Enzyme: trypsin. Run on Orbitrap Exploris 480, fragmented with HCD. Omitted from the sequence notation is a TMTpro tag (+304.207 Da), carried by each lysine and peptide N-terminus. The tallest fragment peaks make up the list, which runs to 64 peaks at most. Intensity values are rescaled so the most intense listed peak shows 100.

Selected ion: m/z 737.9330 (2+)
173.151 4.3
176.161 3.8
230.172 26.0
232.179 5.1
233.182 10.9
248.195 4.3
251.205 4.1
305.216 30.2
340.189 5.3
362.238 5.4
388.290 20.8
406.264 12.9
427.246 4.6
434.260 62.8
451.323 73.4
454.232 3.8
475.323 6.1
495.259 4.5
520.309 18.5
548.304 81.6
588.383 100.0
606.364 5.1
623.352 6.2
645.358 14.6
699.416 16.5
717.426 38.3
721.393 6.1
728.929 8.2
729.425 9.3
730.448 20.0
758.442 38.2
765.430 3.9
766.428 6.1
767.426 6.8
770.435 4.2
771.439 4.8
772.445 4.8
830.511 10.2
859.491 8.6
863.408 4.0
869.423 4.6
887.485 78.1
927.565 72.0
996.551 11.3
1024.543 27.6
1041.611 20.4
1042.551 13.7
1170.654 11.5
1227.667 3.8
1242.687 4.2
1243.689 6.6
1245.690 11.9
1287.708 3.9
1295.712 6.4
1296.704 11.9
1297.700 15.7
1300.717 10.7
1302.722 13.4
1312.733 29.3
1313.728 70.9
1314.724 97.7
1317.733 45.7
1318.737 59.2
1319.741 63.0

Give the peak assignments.
305.216 is tag ion | 340.189 is int. PLE | 406.264 is a1 | 434.260 is b1 | 451.323 is y1 | 454.232 is int. NPLE | 520.309 is a2 | 548.304 is b2 | 588.383 is y2 | 645.358 is b3 | 699.416 is y3-H2O | 717.426 is y3 | 728.929 is parent-H2O^2 | 729.425 is parent-NH3^2 | 730.448 is a4 | 758.442 is b4 | 830.511 is y4 | 859.491 is a5 | 887.485 is b5 | 927.565 is y5 | 996.551 is a6 | 1024.543 is b6 | 1041.611 is y6

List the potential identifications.
1. ENPLEHK | 0.99

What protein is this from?
Rho GTPase-activating protein 26 (Arhgap26, Q6ZQ82), residues 255 to 261.

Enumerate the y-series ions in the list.
y1, y2, y3, y4, y5 and y6.